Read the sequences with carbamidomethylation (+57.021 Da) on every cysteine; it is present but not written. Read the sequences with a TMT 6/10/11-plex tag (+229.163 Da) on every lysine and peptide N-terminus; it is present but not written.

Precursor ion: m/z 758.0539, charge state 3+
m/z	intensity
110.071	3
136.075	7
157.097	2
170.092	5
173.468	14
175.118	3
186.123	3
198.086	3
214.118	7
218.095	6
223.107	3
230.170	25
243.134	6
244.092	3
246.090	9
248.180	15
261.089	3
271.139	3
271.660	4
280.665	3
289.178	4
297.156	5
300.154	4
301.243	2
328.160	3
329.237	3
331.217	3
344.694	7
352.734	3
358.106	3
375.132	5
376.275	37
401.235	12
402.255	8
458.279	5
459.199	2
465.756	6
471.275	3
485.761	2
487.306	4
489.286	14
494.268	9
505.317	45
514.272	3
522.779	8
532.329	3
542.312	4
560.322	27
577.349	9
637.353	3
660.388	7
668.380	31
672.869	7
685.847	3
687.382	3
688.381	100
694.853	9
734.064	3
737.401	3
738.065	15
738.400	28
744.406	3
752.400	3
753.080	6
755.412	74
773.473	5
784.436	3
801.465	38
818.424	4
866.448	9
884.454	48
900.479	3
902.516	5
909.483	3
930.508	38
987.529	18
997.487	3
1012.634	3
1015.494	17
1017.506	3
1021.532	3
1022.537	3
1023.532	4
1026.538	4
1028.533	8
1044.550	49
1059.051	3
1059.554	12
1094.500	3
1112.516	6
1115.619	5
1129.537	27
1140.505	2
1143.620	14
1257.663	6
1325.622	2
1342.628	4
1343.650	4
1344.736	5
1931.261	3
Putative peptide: TASAQLEGGVNMESYEK
ID confidence: 99%
Modifications: only the fixed ones
Elemental formula: C91[13C]8H160N22[15N]2O34S
Theoretical neutral mass: 2271.1459 Da
Mass error: -2.6 ppm
Matched intensity: 72%
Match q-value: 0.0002
Species: Chaetomium thermophilum
Observed mass: 2271.140 Da
Fragment assignments: 136.075: Y immonium, 157.097: int(GV), 186.123: int(VN-CO), 214.118: int(VN), 218.095: int(NM-CO), 230.170: cleaved tag, 243.134: int(LE), 244.092: int(EGG), 246.090: int(NM), 261.089: int(ME), 271.139: int(GVN), 300.154: int(LEG), 328.160: int(GGVN), 331.217: b1, 375.132: int(NME), 376.275: y1, 402.255: b2, 471.275: b3-H2O, 487.306: y2-H2O, 489.286: b3, 505.317: y2, 532.329: a4, 542.312: b4-H2O, 560.322: b4, 660.388: a5, 668.380: y3, 688.381: b5, 737.401: y4-H2O, 755.412: y4, 773.473: a6, 784.436: b6-NH3, 801.465: b6, 866.448: y5-H2O, 884.454: y5, 902.516: a7, 930.508: b7, 987.529: b8, 997.487: y6-H2O, 1015.494: y6, 1026.538: b9-H2O, 1044.550: b9, 1112.516: y7-NH3, 1115.619: a10, 1129.537: y7, 1143.620: b10, 1257.663: b11, 1325.622: y10-NH3

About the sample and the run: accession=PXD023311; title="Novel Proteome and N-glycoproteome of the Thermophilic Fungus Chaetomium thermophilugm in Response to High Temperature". The sample originates from Thermochaetoides thermophila. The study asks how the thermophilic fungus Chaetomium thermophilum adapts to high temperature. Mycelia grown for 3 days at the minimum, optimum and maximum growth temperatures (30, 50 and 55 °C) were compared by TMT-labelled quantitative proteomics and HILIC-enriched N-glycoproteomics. Protease: trypsin. The instrument in this experiment was Q Exactive Plus; ions were fragmented by HCD.